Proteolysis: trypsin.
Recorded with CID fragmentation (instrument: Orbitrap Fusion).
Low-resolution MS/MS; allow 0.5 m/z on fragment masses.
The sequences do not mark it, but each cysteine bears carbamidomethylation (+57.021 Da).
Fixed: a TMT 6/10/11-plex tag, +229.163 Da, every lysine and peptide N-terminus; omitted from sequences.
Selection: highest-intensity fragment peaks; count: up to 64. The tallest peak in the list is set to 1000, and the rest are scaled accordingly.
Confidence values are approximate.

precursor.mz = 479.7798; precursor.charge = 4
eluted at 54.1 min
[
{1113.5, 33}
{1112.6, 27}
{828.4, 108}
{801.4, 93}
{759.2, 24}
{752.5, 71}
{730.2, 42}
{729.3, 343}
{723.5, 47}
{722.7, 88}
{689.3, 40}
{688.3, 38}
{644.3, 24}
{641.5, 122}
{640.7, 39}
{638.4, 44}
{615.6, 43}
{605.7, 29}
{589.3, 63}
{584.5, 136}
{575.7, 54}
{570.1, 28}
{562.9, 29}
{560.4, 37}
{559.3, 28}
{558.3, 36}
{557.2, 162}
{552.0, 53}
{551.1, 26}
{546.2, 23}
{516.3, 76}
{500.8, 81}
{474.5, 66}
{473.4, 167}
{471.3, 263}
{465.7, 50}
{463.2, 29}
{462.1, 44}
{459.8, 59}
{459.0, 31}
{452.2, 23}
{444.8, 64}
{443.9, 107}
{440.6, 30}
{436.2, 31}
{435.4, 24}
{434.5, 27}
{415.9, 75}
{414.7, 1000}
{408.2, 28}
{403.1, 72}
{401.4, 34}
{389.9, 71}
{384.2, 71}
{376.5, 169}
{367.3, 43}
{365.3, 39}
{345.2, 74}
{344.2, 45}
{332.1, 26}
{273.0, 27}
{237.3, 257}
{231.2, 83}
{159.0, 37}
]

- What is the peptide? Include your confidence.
  1. GGDVEQALLPAYPK, confident

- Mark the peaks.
  376.5 y1
473.4 y2
237.3 y2^2
615.6 y9^2
729.3 y11^2
344.2 b2
443.9 b7^2
1112.6 b9
557.2 b9^2
722.7 b12^2
474.5 y2 M+1

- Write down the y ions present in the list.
  y1, y2, y9 and y11.